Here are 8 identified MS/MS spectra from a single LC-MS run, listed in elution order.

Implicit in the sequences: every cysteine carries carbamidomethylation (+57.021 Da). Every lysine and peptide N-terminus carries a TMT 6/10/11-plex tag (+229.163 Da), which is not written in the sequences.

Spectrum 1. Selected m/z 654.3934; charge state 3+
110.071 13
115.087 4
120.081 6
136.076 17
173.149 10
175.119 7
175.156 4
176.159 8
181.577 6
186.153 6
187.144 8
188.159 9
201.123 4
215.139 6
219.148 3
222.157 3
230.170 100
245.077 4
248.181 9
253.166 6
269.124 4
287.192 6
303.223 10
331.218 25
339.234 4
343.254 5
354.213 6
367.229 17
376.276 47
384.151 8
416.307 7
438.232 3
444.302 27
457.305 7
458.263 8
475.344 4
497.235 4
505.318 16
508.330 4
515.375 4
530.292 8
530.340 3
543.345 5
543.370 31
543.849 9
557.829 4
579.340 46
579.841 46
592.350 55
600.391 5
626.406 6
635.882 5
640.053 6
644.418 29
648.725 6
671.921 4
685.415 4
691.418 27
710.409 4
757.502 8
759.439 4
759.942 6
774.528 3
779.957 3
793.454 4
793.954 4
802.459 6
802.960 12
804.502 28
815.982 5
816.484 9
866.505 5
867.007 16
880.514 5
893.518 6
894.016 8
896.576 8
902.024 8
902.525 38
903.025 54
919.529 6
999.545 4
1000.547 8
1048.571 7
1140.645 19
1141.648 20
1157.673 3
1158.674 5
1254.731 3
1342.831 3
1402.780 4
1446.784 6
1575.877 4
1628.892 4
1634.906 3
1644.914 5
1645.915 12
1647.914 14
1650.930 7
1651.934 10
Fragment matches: 230.170 cleaved tag | 592.350 y3 | 376.276 y1 | 579.841 b8++ isotope | 579.340 b8++ | 543.370 b3 | 644.418 b4 | 804.502 y5 | 691.418 y4 | 444.302 b2 | 331.218 b1 | 1141.648 b8-NH3 isotope | 1140.645 b8-NH3 | 505.318 y2 | 303.223 a1 | 816.484 y12++ isotope | 896.576 b6-NH3 | 757.502 b5 | 1048.571 y7 | 457.305 b6++ | 416.307 a2 | 626.406 b4-H2O | 253.166 y2++ | 759.942 y11++ isotope | 919.529 y6 | 648.725 p-NH3+++ | 815.982 y12++ | 635.882 b9++ | 515.375 a3 | 793.954 b12++ isotope | 685.415 b10++ | 759.439 y11++ | 793.454 b12++ | 1157.673 b8
Peptide call: TLVTLREDLVSEK
Match confidence: 99%
Runners-up: none
Precursor error: -1.4 ppm

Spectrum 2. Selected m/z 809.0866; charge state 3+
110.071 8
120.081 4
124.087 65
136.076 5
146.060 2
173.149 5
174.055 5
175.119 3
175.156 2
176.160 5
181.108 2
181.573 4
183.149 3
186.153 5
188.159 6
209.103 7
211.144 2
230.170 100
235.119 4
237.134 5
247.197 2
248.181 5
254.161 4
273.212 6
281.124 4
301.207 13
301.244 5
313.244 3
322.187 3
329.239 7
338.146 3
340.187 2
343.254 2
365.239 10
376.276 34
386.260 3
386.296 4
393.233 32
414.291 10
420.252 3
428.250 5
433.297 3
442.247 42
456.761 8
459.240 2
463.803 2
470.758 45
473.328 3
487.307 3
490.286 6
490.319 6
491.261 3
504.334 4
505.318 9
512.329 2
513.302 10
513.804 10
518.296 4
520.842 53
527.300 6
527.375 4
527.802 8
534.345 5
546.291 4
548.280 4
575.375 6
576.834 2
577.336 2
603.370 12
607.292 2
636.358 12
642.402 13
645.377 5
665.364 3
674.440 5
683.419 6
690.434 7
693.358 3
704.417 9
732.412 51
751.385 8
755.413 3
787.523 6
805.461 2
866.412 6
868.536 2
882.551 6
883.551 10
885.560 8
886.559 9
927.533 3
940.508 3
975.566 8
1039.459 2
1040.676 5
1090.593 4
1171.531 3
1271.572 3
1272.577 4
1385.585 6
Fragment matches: 230.170 cleaved tag | 520.842 y7++ | 376.276 y1 | 329.239 b1 | 787.523 y5 | 1385.585 b10 | 301.244 a1 | 674.440 y4 | 136.076 Imm-Y | 1040.676 y7 | 546.291 b3 | 120.081 Imm-F | 504.334 y2 | 518.296 a3 | 665.364 a4 | 386.260 b2 | 487.307 y2-NH3 | 693.358 b4 | 512.329 y7-NH3++ | 463.803 y6-NH3++
Peptide call: VGCFDPYSDDPRLGIQK
Match confidence: 99%
Runners-up: none
Precursor error: -5.5 ppm

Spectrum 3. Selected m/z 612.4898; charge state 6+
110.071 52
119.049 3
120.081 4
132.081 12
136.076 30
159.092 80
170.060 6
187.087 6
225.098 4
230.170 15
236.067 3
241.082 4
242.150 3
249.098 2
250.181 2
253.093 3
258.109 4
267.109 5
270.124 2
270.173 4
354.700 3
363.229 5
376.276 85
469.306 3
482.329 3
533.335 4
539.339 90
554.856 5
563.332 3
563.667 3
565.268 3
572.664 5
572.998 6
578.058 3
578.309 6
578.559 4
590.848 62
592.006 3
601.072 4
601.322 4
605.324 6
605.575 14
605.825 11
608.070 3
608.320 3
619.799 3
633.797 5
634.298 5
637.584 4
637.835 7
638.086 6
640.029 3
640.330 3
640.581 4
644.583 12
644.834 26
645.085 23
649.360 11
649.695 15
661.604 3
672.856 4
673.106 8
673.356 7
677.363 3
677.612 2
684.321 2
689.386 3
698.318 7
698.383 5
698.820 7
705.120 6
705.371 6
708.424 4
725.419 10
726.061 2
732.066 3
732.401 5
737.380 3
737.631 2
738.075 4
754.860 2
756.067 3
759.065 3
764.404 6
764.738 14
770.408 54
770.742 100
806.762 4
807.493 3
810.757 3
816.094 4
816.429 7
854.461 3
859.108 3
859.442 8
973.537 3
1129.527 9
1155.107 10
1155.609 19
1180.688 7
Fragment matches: 770.742 b17+++ isotope | 539.339 y2 | 376.276 y1 | 159.092 Imm-W | 590.848 b8++ | 770.408 b17+++ | 110.071 Imm-H | 136.076 Imm-Y | 1155.609 b17++ isotope | 230.170 cleaved tag | 649.695 b14+++ isotope | 649.360 b14+++ | 1155.107 b17++ | 725.419 y3 | 859.442 b19+++ isotope | 1180.688 b8 | 816.429 b18+++ isotope | 572.998 b12+++ isotope | 698.383 b15+++ | 732.401 b16+++ isotope | 572.664 b12+++ | 363.229 b4++ | 267.109 int. EH | 533.335 b7++ | 225.098 int. DH-CO | 120.081 Imm-F | 270.173 y2++ | 258.109 int. QE | 708.424 b4-NH3 | 816.094 b18+++ | 354.700 y3-NH3++ | 732.066 b16+++ | 242.150 int. LQ | 807.493 b5-NH3 | 482.329 b2-NH3 | 973.537 b14++ | 859.108 b19+++ | 854.461 y4 | 253.093 int. DH | 469.306 b6++ | 249.098 int. EH-H2O | 250.181 b2++
Peptide call: LRPEVLQDLREHTEFTDHELQEWYK
Match confidence: 99%
Runners-up: none
Precursor error: -1.1 ppm

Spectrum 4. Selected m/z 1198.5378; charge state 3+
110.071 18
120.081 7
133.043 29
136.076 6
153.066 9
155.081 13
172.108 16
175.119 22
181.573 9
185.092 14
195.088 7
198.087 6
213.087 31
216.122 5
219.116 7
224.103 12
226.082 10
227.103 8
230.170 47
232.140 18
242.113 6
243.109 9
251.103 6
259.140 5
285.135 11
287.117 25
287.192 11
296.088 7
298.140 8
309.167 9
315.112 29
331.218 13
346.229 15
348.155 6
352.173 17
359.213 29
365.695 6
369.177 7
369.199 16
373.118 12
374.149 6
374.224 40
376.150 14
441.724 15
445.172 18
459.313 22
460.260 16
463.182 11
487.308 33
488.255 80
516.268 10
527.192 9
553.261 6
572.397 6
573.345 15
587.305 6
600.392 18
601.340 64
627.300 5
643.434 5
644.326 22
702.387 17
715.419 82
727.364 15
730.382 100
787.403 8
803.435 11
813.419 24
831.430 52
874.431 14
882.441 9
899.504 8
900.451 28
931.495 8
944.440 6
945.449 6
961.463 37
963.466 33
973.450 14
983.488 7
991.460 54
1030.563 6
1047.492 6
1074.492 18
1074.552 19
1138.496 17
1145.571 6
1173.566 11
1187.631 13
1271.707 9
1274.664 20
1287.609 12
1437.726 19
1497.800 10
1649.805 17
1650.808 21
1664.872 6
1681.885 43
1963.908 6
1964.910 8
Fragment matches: 730.382 b4 | 488.255 b2 | 601.340 b3 | 991.460 b6 | 831.430 b5 | 230.170 cleaved tag | 961.463 y9-CH4SO | 963.466 a6 | 359.213 b1 | 315.112 int. PGC | 133.043 Imm-C(cam) | 813.419 b5-H2O | 644.326 y6 | 175.119 y1 | 1650.808 y15-CH4SO isotope | 1274.664 y12-CH4SO | 1074.552 y10-CH4SO | 1437.726 y13-CH4SO | 1074.492 b7-CH4SO | 232.140 y2 | 110.071 Imm-H | 1649.805 y15-CH4SO | 352.173 y3-NH3 | 702.387 a4 | 1138.496 b7 | 460.260 a2 | 369.199 y3 | 727.364 y7-CH4SO | 573.345 a3 | 973.450 b6-H2O | 376.150 int. PDY | 874.431 y8-CH4SO | 331.218 a1 | 1187.631 y11-CH4SO | 373.118 int. CPD | 224.103 int. SPG-H2O | 1287.609 b9-CH4SO | 803.435 a5 | 1173.566 b8-CH4SO | 463.182 int. PDYS | 516.268 y4 | 527.192 int. PGCPD | 1964.910 y18-CH4SO isotope | 120.081 Imm-F | 136.076 Imm-Y | 587.305 y5 | 242.113 int. SPG | 1963.908 y18-CH4SO | 627.300 y6-NH3
Peptide call: EELETCM[Oxidation]VNQSPGCPDYSILSFM[Oxidation]GAFHGR
Match confidence: 90%
Runners-up: none
Precursor error: -0.5 ppm
Probably mixed in: GSILDPSPEAAVVGGNVLTSQR, charge 2, m/z 1198.65; its peaks: 374.224 b2 | 487.308 b3 | 600.392 b4 | 715.419 b5 | 899.504 b7 | 931.495 y9 | 1030.563 y10 | 1271.707 y13 | 1497.800 y15 | 1681.885 y17

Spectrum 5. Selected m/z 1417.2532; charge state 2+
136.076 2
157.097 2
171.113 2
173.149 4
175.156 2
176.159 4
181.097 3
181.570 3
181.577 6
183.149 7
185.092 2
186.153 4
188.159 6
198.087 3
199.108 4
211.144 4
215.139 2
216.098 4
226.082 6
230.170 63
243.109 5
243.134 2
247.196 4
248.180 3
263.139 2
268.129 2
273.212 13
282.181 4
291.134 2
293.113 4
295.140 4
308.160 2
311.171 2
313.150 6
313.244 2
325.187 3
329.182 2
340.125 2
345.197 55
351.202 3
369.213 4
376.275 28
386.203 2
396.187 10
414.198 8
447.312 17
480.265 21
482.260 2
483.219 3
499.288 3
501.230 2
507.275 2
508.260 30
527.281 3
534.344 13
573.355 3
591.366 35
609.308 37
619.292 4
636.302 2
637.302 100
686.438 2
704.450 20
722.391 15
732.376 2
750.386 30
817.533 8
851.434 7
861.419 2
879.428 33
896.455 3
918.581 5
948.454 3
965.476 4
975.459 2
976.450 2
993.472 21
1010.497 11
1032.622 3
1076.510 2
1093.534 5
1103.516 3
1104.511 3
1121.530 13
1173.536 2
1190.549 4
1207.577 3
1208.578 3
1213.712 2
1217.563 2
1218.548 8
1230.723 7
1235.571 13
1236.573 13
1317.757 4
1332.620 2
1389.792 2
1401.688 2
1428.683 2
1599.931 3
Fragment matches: 637.302 b3 | 230.170 cleaved tag | 345.197 b1 | 609.308 a3 | 591.366 y4 | 879.428 b5 | 508.260 b2 | 750.386 b4 | 376.275 y1 | 993.472 b6 | 480.265 a2 | 704.450 y5 | 447.312 y2 | 722.391 a4 | 1236.573 b8 isotope | 1235.571 b8 | 534.344 y3 | 1121.530 b7 | 817.533 y6 | 1218.548 b8-NH3 | 414.198 int. PTNT | 183.149 int. PL-CO | 1230.723 y10 | 851.434 a5 | 313.150 int. PTN | 1093.534 a7 | 243.109 int. NQ | 918.581 y7 | 295.140 int. PTN-H2O | 369.213 int. PLAS | 1317.757 y11 | 211.144 int. PL | 965.476 a6 | 282.181 int. PLA | 216.098 int. TN | 293.113 int. YE | 199.108 int. PT | 619.292 b3-H2O | 1032.622 y8 | 1104.511 b7-NH3 | 325.187 int. NPL | 181.097 int. PT-H2O | 527.281 int. PTNTL | 1208.578 a8 isotope | 1103.516 b7-H2O | 1207.577 a8 | 198.087 int. TN-H2O | 573.355 y4-H2O | 1428.683 b10-NH3 | 171.113 int. LG | 975.459 b6-H2O | 1332.620 b9 | 686.438 y5-H2O | 1217.563 b8-H2O | 976.450 b6-NH3 | 732.376 b4-H2O | 311.171 int. NTL-H2O | 185.092 int. SP | 243.134 int. EI | 136.076 Imm-Y | 157.097 int. SP-CO | 329.182 int. NTL | 861.419 b5-H2O | 215.139 int. TL
Peptide call: DYEIENQNPLASPTNTLLGSAK
Match confidence: 99%
Runners-up: none
Precursor error: +0.3 ppm

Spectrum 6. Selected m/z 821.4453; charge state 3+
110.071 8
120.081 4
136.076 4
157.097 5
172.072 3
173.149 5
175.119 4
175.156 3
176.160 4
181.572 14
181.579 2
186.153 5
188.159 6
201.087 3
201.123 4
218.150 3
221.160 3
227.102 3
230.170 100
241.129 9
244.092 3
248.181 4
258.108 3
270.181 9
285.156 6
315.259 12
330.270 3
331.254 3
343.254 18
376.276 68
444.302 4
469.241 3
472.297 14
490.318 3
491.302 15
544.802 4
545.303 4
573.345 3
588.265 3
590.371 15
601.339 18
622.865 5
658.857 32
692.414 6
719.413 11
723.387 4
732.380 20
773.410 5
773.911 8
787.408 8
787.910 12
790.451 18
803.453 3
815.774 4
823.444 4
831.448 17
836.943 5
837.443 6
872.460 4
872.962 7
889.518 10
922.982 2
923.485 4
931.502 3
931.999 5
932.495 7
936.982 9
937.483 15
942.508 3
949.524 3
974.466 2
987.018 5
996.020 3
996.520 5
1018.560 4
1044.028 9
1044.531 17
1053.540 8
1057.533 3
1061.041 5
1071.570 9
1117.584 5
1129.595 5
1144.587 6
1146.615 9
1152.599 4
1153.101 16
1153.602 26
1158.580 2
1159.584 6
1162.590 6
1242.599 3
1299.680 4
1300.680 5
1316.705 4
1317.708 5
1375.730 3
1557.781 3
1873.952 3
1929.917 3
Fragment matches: 230.170 cleaved tag | 376.276 y1 | 658.857 b9++ | 732.380 b4 | 790.451 y5 | 601.339 b3 | 343.254 b1 | 831.448 b5 | 1044.531 b16++ isotope | 590.371 y3 | 491.302 y2 | 937.483 b14++ isotope | 472.297 b2 | 315.259 a1 | 787.910 b11++ isotope | 719.413 y4 | 889.518 y6 | 1146.615 y8 | 936.982 b14++ | 1071.570 b7-NH3 | 1044.028 b16++ | 787.408 b11++ | 932.495 b6 | 872.962 b13++ isotope | 837.443 b12++ isotope | 1317.708 b9 isotope | 931.999 y14++ isotope | 987.018 y15-H2O++ | 836.943 b12++ | 1300.680 b9-NH3 isotope | 996.520 y15++ isotope | 1129.595 y8-NH3 | 1316.705 b9 | 1299.680 b9-NH3 | 872.460 b13++ | 815.774 p-NH3+++ | 444.302 a2 | 545.303 b7++ isotope | 544.802 b7++ | 923.485 y14-NH3++ isotope | 201.123 int. VT | 1018.560 y7 | 573.345 a3 | 258.108 int. QE | 201.087 int. AE | 931.502 y14++ | 803.453 a5 | 244.092 int. DQ | 996.020 y15++ | 922.982 y14-NH3++
Peptide call: LEEMVTRLDQEVAEVDK
Match confidence: 99%
Runners-up: none
Precursor error: +0.0 ppm

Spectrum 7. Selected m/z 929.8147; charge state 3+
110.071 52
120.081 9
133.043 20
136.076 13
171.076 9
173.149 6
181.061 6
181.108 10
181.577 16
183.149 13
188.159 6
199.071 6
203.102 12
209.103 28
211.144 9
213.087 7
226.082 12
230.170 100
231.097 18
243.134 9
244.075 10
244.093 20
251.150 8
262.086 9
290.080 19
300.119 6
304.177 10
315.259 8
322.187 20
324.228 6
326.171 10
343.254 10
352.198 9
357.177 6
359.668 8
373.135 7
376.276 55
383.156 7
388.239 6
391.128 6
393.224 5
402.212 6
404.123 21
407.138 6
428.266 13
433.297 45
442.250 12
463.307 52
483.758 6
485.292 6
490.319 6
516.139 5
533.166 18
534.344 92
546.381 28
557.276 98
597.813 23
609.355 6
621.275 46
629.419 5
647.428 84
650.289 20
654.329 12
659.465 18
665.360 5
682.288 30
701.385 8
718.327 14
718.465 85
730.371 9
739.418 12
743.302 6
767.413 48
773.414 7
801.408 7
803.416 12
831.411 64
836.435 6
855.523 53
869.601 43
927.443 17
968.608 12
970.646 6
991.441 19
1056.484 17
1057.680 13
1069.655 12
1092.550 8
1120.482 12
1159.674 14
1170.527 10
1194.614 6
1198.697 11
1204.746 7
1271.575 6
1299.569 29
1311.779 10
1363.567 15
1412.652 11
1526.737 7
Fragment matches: 230.170 cleaved tag | 557.276 b3-CH4SO | 534.344 y3 | 718.465 y5 | 647.428 y4 | 831.411 b5 | 376.276 y1 | 855.523 y6 | 463.307 y2 | 110.071 Imm-H | 767.413 b5-CH4SO | 621.275 b3 | 1299.569 b9-CH4SO | 404.123 int. CEN | 322.187 int. LHA | 133.043 Imm-C(cam) | 991.441 b6 | 533.166 int. CENE | 927.443 b6-CH4SO | 1056.484 b7-CH4SO | 1363.567 b9 | 718.327 b4 | 428.266 y6++ | 654.329 b4-CH4SO | 1120.482 b7 | 803.416 a5 | 968.608 y7 | 442.250 b2-CH4SO | 1069.655 y8 | 1412.652 b10-CH4SO | 1198.697 y9 | 326.171 int. DPI | 1170.527 b8-CH4SO | 1311.779 y10 | 352.198 int. TLH | 373.135 int. ENE | 743.302 int. PICENE | 357.177 int. NEI | 629.419 y4-H2O | 393.224 int. HAIA
Peptide call: M[Oxidation]EDPICENEILETLHAIASK
Match confidence: 99%
Runners-up: none
Precursor error: -0.5 ppm

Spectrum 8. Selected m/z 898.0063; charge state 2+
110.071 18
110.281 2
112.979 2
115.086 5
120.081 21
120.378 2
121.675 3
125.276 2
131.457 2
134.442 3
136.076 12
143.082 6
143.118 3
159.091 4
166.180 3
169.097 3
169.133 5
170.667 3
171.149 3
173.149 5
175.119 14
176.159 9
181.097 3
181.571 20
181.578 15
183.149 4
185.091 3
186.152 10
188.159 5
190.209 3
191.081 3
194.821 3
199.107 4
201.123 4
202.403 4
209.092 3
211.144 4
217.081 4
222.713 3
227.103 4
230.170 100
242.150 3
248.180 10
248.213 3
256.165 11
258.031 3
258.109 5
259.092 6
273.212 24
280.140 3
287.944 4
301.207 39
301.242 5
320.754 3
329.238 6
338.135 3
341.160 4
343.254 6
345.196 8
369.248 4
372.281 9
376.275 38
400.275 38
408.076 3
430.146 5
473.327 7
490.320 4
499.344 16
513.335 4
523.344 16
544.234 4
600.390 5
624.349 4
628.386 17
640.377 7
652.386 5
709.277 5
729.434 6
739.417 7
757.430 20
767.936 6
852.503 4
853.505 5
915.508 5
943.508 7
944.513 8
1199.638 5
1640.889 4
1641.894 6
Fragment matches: 230.170 cleaved tag | 301.207 b1 | 376.275 y1 | 400.275 b2 | 273.212 a1 | 120.081 Imm-F | 757.430 b5 | 628.386 b4 | 499.344 b3 | 523.344 y2 | 372.281 a2 | 944.513 b6 isotope | 739.417 y4 | 943.508 b6 | 729.434 a5 | 600.390 a4 | 915.508 a6 | 652.386 y3 | 159.091 Imm-W | 852.503 y5
Peptide call: AVVEEWLSEFK
Match confidence: 99%
Runners-up: none
Precursor error: +0.6 ppm

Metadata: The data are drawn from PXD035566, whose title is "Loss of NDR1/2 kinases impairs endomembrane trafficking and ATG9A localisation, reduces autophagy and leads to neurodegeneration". Species of origin: Mus musculus. Recorded for this sample: strain: C57BL/6J background; material: hippocampus; time: postnatal day 20; extract: total proteome (phospho-enrichment flow-through), high-pH reversed-phase fraction; tmt mix: 5 control and 5 Ndr1/2 double knockout hippocampi; fraction: high-pH fraction 4. Digestion of the proteins employed trypsin. Mass spectrometer Orbitrap Eclipse, fragmentation HCD.